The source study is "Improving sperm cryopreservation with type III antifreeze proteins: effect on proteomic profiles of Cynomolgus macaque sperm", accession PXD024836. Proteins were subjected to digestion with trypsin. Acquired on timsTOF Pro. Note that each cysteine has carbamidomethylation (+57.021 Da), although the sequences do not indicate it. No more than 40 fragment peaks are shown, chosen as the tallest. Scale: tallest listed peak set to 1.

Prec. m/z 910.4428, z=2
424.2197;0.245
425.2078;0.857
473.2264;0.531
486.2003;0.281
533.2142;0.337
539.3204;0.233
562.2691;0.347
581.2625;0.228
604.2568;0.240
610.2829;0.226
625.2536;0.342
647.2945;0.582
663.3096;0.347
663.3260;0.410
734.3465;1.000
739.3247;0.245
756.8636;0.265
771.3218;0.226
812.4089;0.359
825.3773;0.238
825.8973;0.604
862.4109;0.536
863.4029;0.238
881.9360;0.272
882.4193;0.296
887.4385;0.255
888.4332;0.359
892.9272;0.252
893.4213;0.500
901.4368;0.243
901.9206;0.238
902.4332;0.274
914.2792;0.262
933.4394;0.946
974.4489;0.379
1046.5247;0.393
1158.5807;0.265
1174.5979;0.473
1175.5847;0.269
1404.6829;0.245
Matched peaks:
y3	425.21
y4	562.27
y5	663.33
y6	734.35
y7	862.41
y8	933.44
y9	1046.52
y10	1174.60
y12	1404.68
y15^2+	825.38
y16^2+	881.94
b9	887.44
prec-18^2+	901.44
prec-17^2+	901.92
Best match: GLTGSTEQIAQATHSYR
Estimated confidence: 99%
Modifications: none
Formula: C76H122N24O28
Share of listed intensity explained: 43%
Bond coverage: 11 of 16
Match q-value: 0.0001
Peptide ends: one end was not made by the enzyme